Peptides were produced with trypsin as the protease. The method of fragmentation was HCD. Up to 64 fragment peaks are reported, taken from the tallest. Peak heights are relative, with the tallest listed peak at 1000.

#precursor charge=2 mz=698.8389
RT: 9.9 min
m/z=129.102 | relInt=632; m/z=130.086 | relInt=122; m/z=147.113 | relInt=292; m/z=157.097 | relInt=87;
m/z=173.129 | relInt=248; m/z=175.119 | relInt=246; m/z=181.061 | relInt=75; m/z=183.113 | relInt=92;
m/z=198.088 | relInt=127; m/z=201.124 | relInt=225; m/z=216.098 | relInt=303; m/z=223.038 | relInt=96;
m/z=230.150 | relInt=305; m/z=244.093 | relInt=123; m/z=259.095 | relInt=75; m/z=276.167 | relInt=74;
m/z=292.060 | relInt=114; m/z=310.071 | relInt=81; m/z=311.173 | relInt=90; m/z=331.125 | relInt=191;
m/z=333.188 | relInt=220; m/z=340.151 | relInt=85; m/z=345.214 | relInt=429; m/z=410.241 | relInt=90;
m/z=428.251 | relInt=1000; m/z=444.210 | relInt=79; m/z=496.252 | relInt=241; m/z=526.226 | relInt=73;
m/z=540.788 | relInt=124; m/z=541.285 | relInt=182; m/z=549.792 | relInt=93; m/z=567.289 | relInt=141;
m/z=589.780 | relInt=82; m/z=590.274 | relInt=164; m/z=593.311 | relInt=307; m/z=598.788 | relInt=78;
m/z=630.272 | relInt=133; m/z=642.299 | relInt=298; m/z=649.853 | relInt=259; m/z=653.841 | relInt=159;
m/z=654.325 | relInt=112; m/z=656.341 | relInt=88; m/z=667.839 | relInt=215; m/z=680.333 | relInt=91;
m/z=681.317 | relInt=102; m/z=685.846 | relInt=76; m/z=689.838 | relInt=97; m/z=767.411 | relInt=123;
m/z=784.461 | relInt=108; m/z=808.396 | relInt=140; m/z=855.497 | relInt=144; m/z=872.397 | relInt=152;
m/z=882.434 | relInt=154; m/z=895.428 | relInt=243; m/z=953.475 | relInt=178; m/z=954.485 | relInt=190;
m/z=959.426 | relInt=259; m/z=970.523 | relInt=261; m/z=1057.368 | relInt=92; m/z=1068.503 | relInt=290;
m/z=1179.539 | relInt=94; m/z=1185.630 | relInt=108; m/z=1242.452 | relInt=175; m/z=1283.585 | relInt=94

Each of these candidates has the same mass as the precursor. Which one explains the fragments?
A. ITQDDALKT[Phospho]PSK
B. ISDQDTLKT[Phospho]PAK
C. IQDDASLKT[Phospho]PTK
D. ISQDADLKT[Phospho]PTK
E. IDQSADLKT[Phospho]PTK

Selected: D, ISQDADLKT[Phospho]PTK. b and y ions that find a matching peak: 3 for A, 9 for B, 8 for C, 14 for D and 11 for E.

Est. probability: 98%
Peak identities: y1-H2O at 129.10, y1-NH3 at 130.09, y1 at 147.11, a2 at 173.13, b2-H2O at 183.11, internal SQ-H2O at 198.09, b2 at 201.12, internal SQ at 216.10, y2-H2O at 230.15, internal QD at 244.09, b3-H2O at 311.17, internal SQD at 331.13, y3 at 345.21, y4-H3PO4 at 428.25, b4 at 444.21, y4 at 526.23, y10-H3PO4++ at 549.79, y10-H2O++ at 589.78, y10-NH3++ at 590.27, y11-H3PO4++ at 593.31, y10++ at 598.79, b6 at 630.27, y11++ at 642.30, precursor-H3PO4++ at 649.85, y5 at 654.33, precursor-H2O++ at 689.84, y6 at 767.41, y7-H3PO4 at 784.46, y8-H3PO4 at 855.50, y7 at 882.43, y8 at 953.48, b9-H3PO4 at 954.49, y9-H3PO4 at 970.52, y9 at 1068.50, y10-NH3 at 1179.54, y11-H3PO4 at 1185.63, y11 at 1283.59